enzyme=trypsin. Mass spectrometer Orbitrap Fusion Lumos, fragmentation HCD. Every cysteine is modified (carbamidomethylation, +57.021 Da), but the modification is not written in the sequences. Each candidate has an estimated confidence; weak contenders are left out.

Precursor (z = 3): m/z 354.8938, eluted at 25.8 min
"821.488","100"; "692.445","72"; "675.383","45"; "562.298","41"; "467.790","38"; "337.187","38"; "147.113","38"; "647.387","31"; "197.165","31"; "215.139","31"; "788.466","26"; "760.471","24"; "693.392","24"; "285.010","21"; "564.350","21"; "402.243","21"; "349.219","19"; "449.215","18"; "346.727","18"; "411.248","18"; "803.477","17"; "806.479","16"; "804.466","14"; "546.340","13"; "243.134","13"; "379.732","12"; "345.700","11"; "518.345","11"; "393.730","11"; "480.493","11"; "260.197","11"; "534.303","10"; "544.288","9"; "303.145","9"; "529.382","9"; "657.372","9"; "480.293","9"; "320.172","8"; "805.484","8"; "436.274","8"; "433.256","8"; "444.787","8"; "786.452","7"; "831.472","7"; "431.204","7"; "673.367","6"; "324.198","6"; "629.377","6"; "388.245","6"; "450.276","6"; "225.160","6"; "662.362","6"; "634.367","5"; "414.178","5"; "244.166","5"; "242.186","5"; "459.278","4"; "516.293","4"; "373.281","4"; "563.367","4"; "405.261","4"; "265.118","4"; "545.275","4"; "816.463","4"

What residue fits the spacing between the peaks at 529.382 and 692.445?
The gap equals 163.063 and corresponds to tyrosine (Y), which has a residue mass of 163.063.

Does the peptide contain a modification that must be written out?
No modifications to list.

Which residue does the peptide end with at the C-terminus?
Lysine (K)

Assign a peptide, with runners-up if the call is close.
KIEYRLLK
ID confidence: very strong

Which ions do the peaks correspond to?
147.11 [y1 +K] | 260.20 [y2 +L] | 373.28 [y3 +L] | 529.38 [y4 +R] | 692.45 [y5 +Y] | 346.73 [y5++] | 821.49 [y6 +E] | 411.25 [y6++] | 467.79 [y7++ +I] | 242.19 [b2 +KI] | 345.70 [b5++ +EYR] | 803.48 [b6 +L] | 402.24 [b6++] | 804.47 [y6-NH3] | 459.28 [y7-NH3++] | 225.16 [b2-NH3] | 673.37 [b5-NH3] | 337.19 [b5-NH3++] | 786.45 [b6-NH3] | 393.73 [b6-NH3++] | 450.28 [b7-NH3++] | 349.22 [parent-NH3+++] | 215.14 [internal IE-CO] | 243.13 [internal IE] | 320.17 [internal YR] | 431.20 [internal EYR-H2O] | 433.26 [internal YRL] | 449.22 [internal EYR] | 546.34 [internal YRLL] | 562.30 [internal IEYR]

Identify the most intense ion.
You are looking at y6 at m/z 821.488, which corresponds to the last 6 residues (EYRLLK), charge 1+.

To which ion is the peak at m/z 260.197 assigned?
The m/z 260.197 peak is y2, meaning the last 2 residues (LK), charge 1+.

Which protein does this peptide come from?
Zinc finger C3H1 domain-containing protein (ZFC3H1, O60293, Homo sapiens), residues 775 to 782.